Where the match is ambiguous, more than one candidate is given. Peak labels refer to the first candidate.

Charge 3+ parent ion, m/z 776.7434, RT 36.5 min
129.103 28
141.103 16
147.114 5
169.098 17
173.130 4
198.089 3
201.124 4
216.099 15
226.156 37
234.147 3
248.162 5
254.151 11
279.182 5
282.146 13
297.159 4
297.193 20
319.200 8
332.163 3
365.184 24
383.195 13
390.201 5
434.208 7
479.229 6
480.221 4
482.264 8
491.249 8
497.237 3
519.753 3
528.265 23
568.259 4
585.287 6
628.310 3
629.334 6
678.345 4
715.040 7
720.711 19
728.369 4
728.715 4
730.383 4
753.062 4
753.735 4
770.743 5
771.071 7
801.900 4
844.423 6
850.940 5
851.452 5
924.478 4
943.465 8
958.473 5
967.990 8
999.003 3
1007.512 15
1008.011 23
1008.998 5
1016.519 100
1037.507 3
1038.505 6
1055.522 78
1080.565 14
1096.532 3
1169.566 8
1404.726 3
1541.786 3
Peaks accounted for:
ion	m/z
y1	147.11
y3	390.20
y4	491.25
y5	628.31
y9	1096.53
y14++	850.94
y15++	924.48
y16++	967.99
y17++	1016.52
y18++	1080.57
y18+++	720.71
y19+++	753.06
b2	169.10
b3	297.19
y1-H2O	129.10
y17-H2O++	1007.51
y17-NH3++	1008.01
b3-H2O	279.18
a2	141.10
parent-H2O+++	770.74
parent-NH3+++	771.07
int. PSF	332.16
Putative IDs:
1. APKPSFVSYVRPEEIHTNEK, 90%
PTMs: none
Calculated monoisotopic mass: 2327.1910 Da
Explained intensity: 46%
Protein's organism: Homo sapiens

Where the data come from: The sample material stems from Homo sapiens. Peptides were produced with trypsin as the protease. The method of fragmentation was HCD.